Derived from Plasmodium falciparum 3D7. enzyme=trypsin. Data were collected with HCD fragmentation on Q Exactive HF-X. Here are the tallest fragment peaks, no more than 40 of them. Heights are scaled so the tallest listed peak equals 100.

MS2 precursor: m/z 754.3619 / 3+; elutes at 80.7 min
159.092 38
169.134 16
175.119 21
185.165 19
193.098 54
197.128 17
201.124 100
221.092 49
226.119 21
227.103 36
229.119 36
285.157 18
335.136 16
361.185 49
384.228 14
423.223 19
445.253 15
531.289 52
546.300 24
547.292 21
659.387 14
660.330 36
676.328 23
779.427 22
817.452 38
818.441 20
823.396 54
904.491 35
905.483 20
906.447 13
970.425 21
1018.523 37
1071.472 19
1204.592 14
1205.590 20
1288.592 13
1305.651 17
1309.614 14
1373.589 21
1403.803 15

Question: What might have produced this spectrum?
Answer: DLYGNIVLSGGTTM(ox)YEGIGER [secure]

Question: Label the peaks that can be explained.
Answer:
m/z 175.119: y1
m/z 361.185: y3
m/z 531.289: y5
m/z 660.330: y6
m/z 823.396: y7
m/z 970.425: y8
m/z 1071.472: y9
m/z 1373.589: y13
m/z 229.119: b2
m/z 676.328: b6
m/z 201.124: a2
m/z 285.157: GNI internal
m/z 335.136: YGN internal

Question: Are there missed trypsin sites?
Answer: No missed cleavages.

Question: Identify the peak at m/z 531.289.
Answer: Ion y5 is the peak at m/z 531.289: the last 5 residues (GIGER), charge 1+.

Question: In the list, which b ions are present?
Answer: b2 and b6.

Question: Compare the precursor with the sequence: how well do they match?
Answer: The calculated value is m/z 754.3633, and the resulting error is -1.9 ppm.